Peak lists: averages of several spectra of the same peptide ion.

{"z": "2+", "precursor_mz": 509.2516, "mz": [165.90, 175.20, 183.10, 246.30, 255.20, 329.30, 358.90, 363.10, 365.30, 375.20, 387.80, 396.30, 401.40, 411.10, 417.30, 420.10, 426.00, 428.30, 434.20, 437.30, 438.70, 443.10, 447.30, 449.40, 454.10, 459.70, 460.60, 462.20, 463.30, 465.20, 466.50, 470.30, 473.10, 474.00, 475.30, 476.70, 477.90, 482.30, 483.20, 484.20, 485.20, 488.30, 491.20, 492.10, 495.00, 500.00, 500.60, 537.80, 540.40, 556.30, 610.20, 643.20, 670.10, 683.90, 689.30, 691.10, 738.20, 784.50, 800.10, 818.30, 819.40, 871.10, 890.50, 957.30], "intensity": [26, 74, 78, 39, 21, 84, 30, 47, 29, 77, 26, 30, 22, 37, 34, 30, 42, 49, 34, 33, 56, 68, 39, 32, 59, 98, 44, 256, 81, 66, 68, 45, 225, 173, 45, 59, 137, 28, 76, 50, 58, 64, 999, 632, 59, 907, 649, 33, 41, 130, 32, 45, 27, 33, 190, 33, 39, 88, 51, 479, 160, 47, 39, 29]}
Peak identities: 375.20 (y3), 462.20 (y4), 689.30 (y6), 818.30 (y7), 329.30 (b3), 443.10 (b4), 556.30 (b5), 643.20 (b6), 183.10 (b2-NH3), 500.00 (parent-H2O(2+)), 463.30 (y4 13C), 819.40 (y7 13C)
ID: AQENLSNNK [99%]
Elemental formula: C40H68N14O17
Share of listed intensity explained: 34%
Bond coverage: 5 of 8
From protein: Septation initiation protein sid4 (sid4, O60187)
Residues the ladder does not order: A1-Q2, N7-K9

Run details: Sample species: Schizosaccharomyces pombe. Ions fragmented via CID. Fragments were measured at unit resolution, so match them within 0.5 m/z.